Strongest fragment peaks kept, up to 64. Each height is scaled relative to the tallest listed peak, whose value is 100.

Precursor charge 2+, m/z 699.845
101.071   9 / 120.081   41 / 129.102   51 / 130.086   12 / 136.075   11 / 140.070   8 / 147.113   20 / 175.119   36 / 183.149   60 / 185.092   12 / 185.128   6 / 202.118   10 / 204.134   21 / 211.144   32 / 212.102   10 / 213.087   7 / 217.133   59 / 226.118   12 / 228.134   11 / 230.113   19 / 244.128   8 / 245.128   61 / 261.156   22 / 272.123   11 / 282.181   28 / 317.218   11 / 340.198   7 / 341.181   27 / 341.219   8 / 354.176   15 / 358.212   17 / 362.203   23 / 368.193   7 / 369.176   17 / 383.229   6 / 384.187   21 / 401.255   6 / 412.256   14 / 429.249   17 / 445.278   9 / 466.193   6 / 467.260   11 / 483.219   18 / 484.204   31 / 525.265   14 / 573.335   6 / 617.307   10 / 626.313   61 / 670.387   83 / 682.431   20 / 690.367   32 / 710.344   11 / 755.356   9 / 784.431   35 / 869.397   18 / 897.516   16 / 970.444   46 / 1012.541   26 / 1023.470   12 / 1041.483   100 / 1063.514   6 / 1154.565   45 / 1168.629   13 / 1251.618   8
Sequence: FPIATNETYTNK
Match probability: 50%
Alternative assignments: FPLATNETYTNK - 50%
These differ only by I and L, which have the same mass.
Observed mass: 1397.675 Da
Annotated peaks (first sequence): imm F at 120.08, y1-18 at 129.10, y1-17 at 130.09, imm Y at 136.08, y1 at 147.11, int PI-28 at 183.15, int IA at 185.13, int PI at 211.14, a2 at 217.13, y2-17 at 244.13, b2 at 245.13, y2 at 261.16, int PIA at 282.18, b3-18 at 340.20, b3 at 358.21, y3 at 362.20, y6-18^2 at 369.18, int PIAT at 383.23, a4 at 401.26, b4 at 429.25, y4 at 525.27, y11-18^2 at 617.31, y5 at 626.31, y6 at 755.36, y7 at 869.40, y8 at 970.44, y9-18 at 1023.47, y9 at 1041.48, y10 at 1154.57, y11 at 1251.62
Further peaks fit a co-eluting peptide: QTGVDINPGAQIGK [z=2] - y2 at 204.13, b2 at 230.11, y3 at 317.22, y4 at 445.28, y6 at 573.34, y7 at 670.39, y8 at 784.43, y9 at 897.52, y10 at 1012.54, y12 at 1168.63

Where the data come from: The sample material stems from Maribacter sp. MAR_2009_72. The protease used was trypsin. Instrument: Q Exactive HF, HCD.